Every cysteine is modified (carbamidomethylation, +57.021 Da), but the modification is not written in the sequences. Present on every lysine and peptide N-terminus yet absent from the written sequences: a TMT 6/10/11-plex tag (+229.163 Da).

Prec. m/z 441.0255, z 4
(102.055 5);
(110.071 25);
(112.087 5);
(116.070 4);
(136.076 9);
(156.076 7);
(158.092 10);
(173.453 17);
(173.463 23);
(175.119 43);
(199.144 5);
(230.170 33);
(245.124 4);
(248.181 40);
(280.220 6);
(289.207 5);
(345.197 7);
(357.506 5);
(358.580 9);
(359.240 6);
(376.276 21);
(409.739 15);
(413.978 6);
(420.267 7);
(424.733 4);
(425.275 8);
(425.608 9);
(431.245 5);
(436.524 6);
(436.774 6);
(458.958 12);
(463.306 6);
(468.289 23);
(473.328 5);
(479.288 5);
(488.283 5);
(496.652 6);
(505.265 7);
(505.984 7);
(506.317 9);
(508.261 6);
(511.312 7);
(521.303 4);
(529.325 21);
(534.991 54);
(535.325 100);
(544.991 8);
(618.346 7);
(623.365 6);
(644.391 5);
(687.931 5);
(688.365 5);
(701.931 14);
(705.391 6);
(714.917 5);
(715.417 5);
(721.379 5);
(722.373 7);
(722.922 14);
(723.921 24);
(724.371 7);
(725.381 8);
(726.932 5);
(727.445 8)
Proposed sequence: KKEAEELAR (prob. 0.90)
PTMs: only the fixed ones
Explained intensity: 26%
Bond coverage: 5 of 8
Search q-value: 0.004
Source protein: STAM-binding protein (STAMBP, O95630)
Protein positions: 126-134
Species: Homo sapiens
Precursor neutral mass: 1760.073 Da
Stretches of unproven order: K1-E3, A4-E5
Marked peaks: {"immonium E": 102.055, "immonium R-NH3": 112.087, "y1-NH3": 158.092, "y1": 175.119, "whole tag": 230.170, "b3+++": 358.580, "y3": 359.240, "b5+++": 425.275, "b5+++ 13C": 425.608, "p-H2O++++": 436.524, "p-NH3++++": 436.774, "b6+++": 468.289, "y4": 488.283, "b7+++": 505.984, "b7+++ 13C": 506.317, "y6": 688.365, "b6++": 701.931}

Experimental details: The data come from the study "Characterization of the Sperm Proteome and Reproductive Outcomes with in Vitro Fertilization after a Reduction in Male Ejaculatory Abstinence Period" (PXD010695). organism=Homo sapiens. Recorded for this sample: material: sperm from semen; clinical group: normal. The sample was digested using trypsin. Acquisition: HCD on Orbitrap Fusion.